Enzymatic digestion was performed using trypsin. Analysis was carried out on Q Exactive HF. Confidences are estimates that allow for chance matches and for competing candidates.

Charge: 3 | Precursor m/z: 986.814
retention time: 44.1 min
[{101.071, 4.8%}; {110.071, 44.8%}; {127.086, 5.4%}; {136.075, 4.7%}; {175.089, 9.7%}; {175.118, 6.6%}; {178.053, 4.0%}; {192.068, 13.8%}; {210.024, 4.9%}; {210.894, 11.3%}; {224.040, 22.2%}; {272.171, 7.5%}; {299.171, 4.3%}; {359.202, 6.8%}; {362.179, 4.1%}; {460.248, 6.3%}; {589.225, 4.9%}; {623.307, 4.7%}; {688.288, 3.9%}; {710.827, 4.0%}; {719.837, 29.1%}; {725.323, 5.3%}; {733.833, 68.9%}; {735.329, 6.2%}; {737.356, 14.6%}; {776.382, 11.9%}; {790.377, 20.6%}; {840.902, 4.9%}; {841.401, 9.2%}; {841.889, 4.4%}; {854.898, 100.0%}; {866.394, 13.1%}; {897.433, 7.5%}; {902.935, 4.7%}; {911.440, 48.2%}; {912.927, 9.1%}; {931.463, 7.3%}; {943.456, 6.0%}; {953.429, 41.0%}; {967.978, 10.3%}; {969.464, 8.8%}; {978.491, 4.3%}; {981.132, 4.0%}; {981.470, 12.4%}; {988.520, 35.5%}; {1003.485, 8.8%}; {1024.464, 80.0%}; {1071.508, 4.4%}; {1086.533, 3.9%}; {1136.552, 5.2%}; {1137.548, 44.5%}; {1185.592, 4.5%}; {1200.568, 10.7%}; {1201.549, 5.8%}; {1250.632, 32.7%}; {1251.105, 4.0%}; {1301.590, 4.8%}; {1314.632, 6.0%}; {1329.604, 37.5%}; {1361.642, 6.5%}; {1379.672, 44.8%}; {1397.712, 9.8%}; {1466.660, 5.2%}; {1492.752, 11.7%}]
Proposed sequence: AMEQEVVRQEEHIELIASENYTSPR (near certain, 99%)
Chemical formula: C125H200N36O45S
Bond coverage: 20 of 24
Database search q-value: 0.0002
What each peak is: y1 +R 175.118, y2 +P 272.171, y3 +S 359.202, y4 +T 460.248, y5 +Y 623.307, y6 +N 737.356, y7 +E 866.394, y8 +S 953.429, y9 +A 1024.464, y10 +I 1137.548, y11 +L 1250.632, y12 +E 1379.672, y13 +I 1492.752, y18²⁺ 1086.533, y20²⁺ +VV 1185.592, b5 589.225, b6 +V 688.288, b8 +VR 943.456, b9 +Q 1071.508, b10 +E 1200.568, b11 +E 1329.604, b12 +H 1466.660, b12²⁺ 733.833, b13²⁺ +I 790.377, b14²⁺ +E 854.898, b15²⁺ +L 911.440, b16²⁺ +I 967.978, b12-NH3²⁺ 725.323, b15-NH3²⁺ 902.935, a2 175.089, prec-NH3³⁺ 981.132, imm. Q 101.071, imm. H 110.071, imm. Y 136.075, prec-NH3³⁺ isotope 981.470